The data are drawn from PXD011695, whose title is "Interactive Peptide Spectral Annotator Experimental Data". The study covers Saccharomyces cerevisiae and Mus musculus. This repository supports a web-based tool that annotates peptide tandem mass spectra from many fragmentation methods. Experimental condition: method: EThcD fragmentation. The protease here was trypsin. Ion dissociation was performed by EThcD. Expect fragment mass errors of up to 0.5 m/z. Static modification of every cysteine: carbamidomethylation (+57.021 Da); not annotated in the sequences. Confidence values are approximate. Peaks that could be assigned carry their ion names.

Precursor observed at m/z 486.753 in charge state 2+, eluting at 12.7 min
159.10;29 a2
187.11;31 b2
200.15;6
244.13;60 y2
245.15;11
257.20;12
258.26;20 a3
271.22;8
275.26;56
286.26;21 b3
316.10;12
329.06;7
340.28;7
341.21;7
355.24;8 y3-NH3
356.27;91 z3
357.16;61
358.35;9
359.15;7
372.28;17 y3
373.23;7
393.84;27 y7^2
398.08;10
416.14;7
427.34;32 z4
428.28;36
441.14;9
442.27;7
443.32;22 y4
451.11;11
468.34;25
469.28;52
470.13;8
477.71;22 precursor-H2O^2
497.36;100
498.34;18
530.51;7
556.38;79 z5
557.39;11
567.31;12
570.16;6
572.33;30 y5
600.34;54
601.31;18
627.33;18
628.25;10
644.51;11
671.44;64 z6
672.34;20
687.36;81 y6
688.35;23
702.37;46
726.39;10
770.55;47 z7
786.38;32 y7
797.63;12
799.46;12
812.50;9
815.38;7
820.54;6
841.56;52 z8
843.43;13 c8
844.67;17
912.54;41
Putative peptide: DAVDEAKPK (secure, 99%)
Modifications: none | Elemental formula: C41H69N11O16 | Monoisotopic mass: 971.4924 Da | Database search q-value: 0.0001 | Protein's organism: Mus musculus | Residues whose order the peaks leave open: none